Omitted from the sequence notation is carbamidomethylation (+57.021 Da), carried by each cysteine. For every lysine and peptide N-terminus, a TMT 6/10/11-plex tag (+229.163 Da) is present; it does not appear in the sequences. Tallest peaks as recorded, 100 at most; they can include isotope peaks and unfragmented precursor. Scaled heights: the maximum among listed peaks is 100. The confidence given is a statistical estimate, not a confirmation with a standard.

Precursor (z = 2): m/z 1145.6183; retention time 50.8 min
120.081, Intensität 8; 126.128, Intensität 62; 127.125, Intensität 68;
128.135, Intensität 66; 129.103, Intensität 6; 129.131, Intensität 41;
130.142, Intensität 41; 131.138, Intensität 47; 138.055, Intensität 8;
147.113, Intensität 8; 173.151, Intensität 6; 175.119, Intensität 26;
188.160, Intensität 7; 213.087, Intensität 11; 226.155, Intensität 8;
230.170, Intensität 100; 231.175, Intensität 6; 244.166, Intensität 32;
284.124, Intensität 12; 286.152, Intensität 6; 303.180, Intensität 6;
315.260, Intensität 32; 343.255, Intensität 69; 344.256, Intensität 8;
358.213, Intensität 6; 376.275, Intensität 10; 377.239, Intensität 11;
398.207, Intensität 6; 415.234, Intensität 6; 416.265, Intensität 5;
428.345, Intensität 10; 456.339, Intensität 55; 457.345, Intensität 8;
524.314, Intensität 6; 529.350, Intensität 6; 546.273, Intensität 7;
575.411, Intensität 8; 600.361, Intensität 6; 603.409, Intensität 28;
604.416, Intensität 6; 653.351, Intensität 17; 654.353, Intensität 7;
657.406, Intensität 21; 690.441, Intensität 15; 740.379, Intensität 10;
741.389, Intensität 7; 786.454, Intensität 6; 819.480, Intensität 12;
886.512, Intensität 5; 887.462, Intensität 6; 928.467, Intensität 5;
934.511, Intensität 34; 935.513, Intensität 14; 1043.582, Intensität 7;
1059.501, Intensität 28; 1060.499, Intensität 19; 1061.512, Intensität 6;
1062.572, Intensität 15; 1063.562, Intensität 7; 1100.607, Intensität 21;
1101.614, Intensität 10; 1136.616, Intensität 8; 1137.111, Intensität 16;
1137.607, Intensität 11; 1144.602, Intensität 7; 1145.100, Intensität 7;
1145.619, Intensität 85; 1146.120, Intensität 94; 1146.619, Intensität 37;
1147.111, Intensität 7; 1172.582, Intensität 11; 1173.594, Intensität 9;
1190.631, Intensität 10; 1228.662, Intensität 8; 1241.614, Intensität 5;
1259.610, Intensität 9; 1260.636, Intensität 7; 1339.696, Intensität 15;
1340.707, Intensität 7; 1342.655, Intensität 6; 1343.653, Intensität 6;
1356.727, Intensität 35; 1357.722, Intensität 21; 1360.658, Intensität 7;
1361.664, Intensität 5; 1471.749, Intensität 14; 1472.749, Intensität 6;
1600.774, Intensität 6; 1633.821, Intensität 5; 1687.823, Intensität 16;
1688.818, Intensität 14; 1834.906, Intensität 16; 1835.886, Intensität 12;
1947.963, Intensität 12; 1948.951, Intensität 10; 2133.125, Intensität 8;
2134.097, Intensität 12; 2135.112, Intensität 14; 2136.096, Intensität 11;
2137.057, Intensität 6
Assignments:
mz,ion
175.119,y1 +R
303.180,y2 +Q
416.265,y3 +L
529.350,y4 +L
657.406,y5 +Q
786.454,y6 +E
1043.582,y9 +GSL
1100.607,y10 +G
1228.662,y11 +Q
1356.727,y12 +Q
1471.749,y13 +D
1600.774,y14 +E
1687.823,y15 +S
1834.906,y16 +F
1947.963,y17 +L
343.255,b1 +L
456.339,b2 +L
603.409,b3 +F
690.441,b4 +S
819.480,b5 +E
934.511,b6 +D
1062.572,b7 +Q
1190.631,b8 +Q
1633.821,b13
286.152,y2-NH3
1339.696,y12-NH3
315.260,a1
428.345,a2
575.411,a3
1136.616,prec-H2O^2+
1137.111,prec-NH3^2+
1145.619,prec^2+
120.081,F immonium
230.170,cleaved tag
126.128,reporter
127.125,reporter
128.135,reporter
129.131,reporter
130.142,reporter
131.138,reporter
231.175,cleaved tag 13C
344.256,b1 13C
457.345,b2 13C
604.416,b3 13C
935.513,b6 13C
1101.614,y10 13C
1137.607,prec-NH3^2+ 13C
1146.120,prec^2+ 13C
1146.619,prec^2+ 13C2
1147.111,prec^2+ 13C3
1340.707,y12-NH3 13C
1357.722,y12 13C
1472.749,y13 13C
1688.818,y15 13C
1948.951,y17 13C
Assignment: LLFSEDQQGGSLEQLLQR [almost certain]
Modified residues: only the fixed ones
Share of listed intensity explained: 76%
From protein: SUN domain-containing protein 1 (SUN1, O94901)
Protein's organism: Homo sapiens
Measured neutral mass: 2289.222 Da

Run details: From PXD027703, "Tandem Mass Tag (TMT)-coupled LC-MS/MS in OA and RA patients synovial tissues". The biological source of the sample is Homo sapiens. Experimental condition: run type: fraction series; material: synovial tissue; mixed groups: rheumatoid arthritis pools and osteoarthritis pools; extract: high pH reversed-phase peptide fraction. The digesting enzyme was trypsin. MS instrument: Q Exactive | fragmentation: HCD.